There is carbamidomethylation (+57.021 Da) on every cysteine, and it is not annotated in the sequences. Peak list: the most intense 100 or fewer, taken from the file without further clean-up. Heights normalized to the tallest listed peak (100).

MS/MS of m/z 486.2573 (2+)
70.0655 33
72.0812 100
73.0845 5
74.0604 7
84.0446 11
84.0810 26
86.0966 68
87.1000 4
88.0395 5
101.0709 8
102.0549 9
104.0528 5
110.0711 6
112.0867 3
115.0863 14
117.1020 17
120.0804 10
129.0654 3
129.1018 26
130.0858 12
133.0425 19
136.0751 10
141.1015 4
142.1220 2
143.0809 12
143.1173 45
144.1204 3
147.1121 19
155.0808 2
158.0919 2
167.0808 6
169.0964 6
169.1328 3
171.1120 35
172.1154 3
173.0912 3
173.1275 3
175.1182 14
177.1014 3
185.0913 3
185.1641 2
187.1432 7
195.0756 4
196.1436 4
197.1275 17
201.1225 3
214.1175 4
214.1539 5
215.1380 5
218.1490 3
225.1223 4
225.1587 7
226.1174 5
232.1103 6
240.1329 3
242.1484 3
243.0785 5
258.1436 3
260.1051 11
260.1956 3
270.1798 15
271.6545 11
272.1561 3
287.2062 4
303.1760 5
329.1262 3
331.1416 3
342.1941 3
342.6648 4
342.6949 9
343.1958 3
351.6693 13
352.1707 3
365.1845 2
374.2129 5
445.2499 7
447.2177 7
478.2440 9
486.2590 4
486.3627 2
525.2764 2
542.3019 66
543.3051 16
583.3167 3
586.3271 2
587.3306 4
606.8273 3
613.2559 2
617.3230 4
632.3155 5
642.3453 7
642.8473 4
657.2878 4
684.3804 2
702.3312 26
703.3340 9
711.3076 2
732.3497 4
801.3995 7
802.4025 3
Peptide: GLVCPAAGAR
Confidence: very strong
Mods: only the fixed ones
Calculated mass: 970.5018 Da
Share of listed intensity explained: 62%
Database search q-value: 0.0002
Protein match: Phosphoribosylformylglycinamidine synthase (PFAS, A0A671VX58)
Organism: Sparus aurata
Precursor neutral mass: 970.500 Da
Order not fixed by the main ion series: G1-L2, G8-A9
Fragment ions: 70.0655: immonium P | 72.0812: immonium V | 73.0845: immonium V iso1 | 86.0966: immonium L/I | 87.1000: immonium L/I iso1 | 101.0709: internal-AG-CO | 112.0867: immonium R-NH3 | 115.0863: internal-AA-CO | 129.0654: internal-AG | 133.0425: immonium C(cam) | 141.1015: internal-PA-CO | 143.0809: internal-AA | 143.1173: a2 | 144.1204: a2 iso1 | 158.0919: y1-NH3 | 169.0964: internal-PA | 171.1120: b2 | 172.1154: b2 iso1 | 175.1182: y1 | 232.1103: internal-VC-CO | 240.1329: internal-PAA | 260.1051: internal-VC | 270.1798: b3 | 271.6545: y6++ | 272.1561: y6++ iso1 | 303.1760: y3 | 329.1262: internal-CPA | 351.6693: y7++ | 352.1707: y7++ iso1 | 374.2129: y4 | 445.2499: y5 | 486.2590: precursor++ | 525.2764: y6-NH3 | 542.3019: y6 | 543.3051: y6 iso1 | 702.3312: y7 | 703.3340: y7 iso1 | 801.3995: y8 | 802.4025: y8 iso1

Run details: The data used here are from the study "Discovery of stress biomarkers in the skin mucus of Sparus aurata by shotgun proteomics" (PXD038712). Taxonomy: Sparus aurata. Sample conditions: material: skin mucus; treatment: hypoxia. The enzyme used for digestion was trypsin. Tandem mass spectra were obtained on Q Exactive.